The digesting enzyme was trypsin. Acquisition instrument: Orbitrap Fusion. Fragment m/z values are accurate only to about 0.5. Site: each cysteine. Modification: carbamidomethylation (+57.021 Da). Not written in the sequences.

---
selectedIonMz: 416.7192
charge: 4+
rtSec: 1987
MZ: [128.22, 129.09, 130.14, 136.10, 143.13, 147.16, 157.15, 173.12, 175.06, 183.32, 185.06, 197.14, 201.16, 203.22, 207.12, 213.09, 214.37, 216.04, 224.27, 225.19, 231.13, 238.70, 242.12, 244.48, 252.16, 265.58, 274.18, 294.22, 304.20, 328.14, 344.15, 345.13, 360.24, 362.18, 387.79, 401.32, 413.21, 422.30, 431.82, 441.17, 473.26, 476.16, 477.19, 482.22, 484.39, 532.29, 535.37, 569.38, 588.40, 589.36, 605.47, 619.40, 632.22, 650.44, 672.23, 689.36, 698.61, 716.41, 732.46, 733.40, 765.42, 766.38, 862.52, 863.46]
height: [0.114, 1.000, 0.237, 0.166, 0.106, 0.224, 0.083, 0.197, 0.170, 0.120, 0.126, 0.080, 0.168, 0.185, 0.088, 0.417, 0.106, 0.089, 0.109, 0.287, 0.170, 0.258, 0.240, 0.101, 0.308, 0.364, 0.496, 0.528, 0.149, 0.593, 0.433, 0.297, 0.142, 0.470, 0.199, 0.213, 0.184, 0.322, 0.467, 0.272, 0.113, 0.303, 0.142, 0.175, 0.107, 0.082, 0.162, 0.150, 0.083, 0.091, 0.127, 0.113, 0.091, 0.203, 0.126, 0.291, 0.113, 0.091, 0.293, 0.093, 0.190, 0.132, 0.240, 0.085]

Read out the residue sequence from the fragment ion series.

The neutral mass calculated from the precursor m/z 416.7192 and charge 4+ is 1662.848 Da.

y-ion series, C-terminus onward, starting at 19.018 (water plus a proton):
y1 147.16: +128.14 = K/Q
y2 294.22: +147.06 = F
y3 422.30: +128.08 = K/Q
y4 535.37: +113.07 = L/I
y5 650.44: +115.07 = D
y6 765.42: +114.98 = D
y7 862.52: +97.10 = P
Step from the last y ion to MH+: 801.33 = residues left unassigned

The b series goes from the N-terminus, and its starting value is a proton (1.007):
b2 225.19: +224.18 = a gap that could be H + S
b3 362.18: +136.99 = H
b4 476.16: +113.98 = N
b? 689.36: +213.20 = a gap that could be G + R, or N + V

b 689.36 plus y 862.52 differs from the neutral mass plus two protons by 112.98 = L/I

Sequence with mass gaps: [gap 224.18]HN[gap 213.20]LPDDL(K/Q)F(K/Q). Read L as L or I.

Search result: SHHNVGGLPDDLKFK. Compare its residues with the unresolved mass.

224.18 Da is SH, whose residues add up to 224.091.
213.20 Da is VGG, whose residues add up to 213.111.
Its calculated mass is 1662.848 Da, and the precursor gives 1662.848.

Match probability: 99%
Peaks accounted for:
129.09: y1-18
294.22: y2
362.18: b3
431.82: y7^2
344.15: b3-18
422.30: y3
476.16: b4
689.36: b7
225.19: b2
238.70: b4^2
862.52: y7
147.16: y1
650.44: y5
765.42: y6
535.37: y4
207.12: b2-18
863.46: y7 13C
197.14: a2